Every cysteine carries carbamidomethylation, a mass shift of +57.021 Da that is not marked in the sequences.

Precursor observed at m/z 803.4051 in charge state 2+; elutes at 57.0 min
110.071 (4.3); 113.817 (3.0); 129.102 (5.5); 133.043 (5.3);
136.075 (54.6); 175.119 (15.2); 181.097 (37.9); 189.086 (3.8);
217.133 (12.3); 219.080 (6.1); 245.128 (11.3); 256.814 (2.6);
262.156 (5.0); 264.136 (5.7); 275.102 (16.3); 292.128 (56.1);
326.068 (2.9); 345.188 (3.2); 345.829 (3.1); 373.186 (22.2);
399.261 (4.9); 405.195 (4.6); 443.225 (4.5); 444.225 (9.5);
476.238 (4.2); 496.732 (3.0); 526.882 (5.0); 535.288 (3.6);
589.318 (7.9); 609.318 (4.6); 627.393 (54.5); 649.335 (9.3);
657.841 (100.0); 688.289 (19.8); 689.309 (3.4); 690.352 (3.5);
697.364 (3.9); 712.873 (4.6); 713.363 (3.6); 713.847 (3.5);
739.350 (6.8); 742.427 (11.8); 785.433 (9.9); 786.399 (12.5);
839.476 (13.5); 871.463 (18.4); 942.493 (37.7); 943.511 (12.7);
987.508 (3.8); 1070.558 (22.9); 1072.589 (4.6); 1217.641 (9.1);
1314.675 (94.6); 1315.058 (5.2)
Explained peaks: 136.075 is imm(Y), 175.119 is y1, 217.133 is int(PF-28), 245.128 is int(PF), 264.136 is a2, 275.102 is b2-17, 292.128 is b2, 373.186 is int(QPF), 444.225 is int(PFQA), 609.318 is y10(2+), 627.393 is y5, 649.335 is y11-17(2+), 657.841 is y11(2+), 688.289 is int(PFQAED), 712.873 is y12-18(2+), 713.363 is y12-17(2+), 742.427 is y6, 871.463 is y7, 942.493 is y8, 1070.558 is y9, 1217.641 is y10, 1314.675 is y11
Suggested sequence: YQPFQAEDPVQKR - 0.99
Modified residues: none | Elemental formula: C72H108N20O22 | Precursor error: +0.6 ppm | Bonds covered: 8 of 12 | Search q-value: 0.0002 | Precursor neutral mass: 1604.796 Da | Residues the ladder does not order: Y1-Q2, P9-K12

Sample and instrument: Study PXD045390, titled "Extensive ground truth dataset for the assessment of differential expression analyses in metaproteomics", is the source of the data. For digestion, trypsin was used. Instrument: Orbitrap Exploris 480; fragmentation: HCD.